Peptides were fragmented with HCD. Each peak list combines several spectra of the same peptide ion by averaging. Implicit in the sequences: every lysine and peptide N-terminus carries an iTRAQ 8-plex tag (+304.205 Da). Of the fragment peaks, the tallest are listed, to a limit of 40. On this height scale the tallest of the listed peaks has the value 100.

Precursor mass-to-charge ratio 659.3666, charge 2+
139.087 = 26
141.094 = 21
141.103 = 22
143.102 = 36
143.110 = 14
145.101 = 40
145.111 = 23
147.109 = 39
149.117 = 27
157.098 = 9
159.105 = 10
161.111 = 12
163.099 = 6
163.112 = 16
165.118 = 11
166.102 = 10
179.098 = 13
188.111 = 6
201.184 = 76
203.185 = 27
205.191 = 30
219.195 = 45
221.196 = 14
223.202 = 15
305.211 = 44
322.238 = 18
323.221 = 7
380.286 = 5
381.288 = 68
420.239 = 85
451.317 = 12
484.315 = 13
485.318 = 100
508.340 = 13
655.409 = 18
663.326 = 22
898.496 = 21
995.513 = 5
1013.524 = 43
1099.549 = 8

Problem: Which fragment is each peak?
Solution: y1 +K = 451.317; y2 +G = 508.340; y3 +F = 655.409; y6 +GAD = 898.496; b1 +N[Deamidated] = 420.239; b4 +GAD = 663.326; tag ion = 305.211

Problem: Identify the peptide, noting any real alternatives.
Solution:
* N[Deamidated]GADFGK (99%)

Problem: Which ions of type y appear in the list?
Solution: y1, y2, y3 and y6.

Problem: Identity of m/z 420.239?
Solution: That's b1 at m/z 420.239, in other words the first residue (N), charge 1+.

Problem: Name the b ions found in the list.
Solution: b1 and b4.